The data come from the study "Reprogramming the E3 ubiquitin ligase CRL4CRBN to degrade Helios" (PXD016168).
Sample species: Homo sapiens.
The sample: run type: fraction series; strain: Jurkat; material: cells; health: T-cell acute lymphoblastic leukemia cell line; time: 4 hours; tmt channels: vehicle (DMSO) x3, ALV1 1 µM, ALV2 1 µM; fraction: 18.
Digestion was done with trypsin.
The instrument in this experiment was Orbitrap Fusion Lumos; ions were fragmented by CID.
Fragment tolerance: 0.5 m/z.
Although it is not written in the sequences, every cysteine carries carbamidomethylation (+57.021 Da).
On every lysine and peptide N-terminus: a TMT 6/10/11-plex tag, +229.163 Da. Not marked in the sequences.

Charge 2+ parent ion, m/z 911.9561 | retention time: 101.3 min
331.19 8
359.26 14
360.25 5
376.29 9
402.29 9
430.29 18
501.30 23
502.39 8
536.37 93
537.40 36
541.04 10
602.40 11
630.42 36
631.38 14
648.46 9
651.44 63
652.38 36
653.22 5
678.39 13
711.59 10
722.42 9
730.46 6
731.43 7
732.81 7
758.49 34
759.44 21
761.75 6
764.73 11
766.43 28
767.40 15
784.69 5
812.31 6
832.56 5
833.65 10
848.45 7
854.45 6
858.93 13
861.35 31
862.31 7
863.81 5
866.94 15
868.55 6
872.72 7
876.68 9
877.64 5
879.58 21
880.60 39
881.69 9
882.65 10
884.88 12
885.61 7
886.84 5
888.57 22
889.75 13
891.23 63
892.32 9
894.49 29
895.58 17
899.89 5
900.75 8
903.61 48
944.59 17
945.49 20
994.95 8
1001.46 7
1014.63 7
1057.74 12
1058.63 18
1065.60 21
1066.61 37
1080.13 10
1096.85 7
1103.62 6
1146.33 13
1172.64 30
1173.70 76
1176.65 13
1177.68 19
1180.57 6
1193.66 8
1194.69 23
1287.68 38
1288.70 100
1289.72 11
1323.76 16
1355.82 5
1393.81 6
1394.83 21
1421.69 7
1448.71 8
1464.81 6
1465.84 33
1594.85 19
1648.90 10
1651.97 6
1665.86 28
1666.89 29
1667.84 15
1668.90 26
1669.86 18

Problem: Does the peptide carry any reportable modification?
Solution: Negative.

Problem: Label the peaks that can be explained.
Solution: y1 +K (376.29), y2 +C (536.37), y3 +D (651.44), y4 +D (766.43), y5 +L (879.58), y6 +W (1065.60), y7 +Q (1193.66), y9 +AE (1393.81), y10 +A (1464.81), b1 +E (359.26), b2 +A (430.29), b3 +A (501.30), b4 +E (630.42), b5 +Q (758.49), b6 +W (944.59), b7 +L (1057.74), b8 +D (1172.64), b9 +D (1287.68), y7-NH3 (1176.65), a1 (331.19), a2 (402.29), a4 (602.40), a5 (730.46), b3 iso1 (502.39), y2 iso1 (537.40), b4 iso1 (631.38), b5 iso1 (759.44), y4 iso1 (767.40)

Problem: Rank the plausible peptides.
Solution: EAAEQWLDDCK, confident

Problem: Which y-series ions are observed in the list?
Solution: y1, y2, y3, y4, y5, y6, y7, y9 and y10.

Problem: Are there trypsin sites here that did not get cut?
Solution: Zero missed sites.

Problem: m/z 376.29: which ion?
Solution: For m/z 376.29, the assignment is y1: the last residue (K), charge 1+.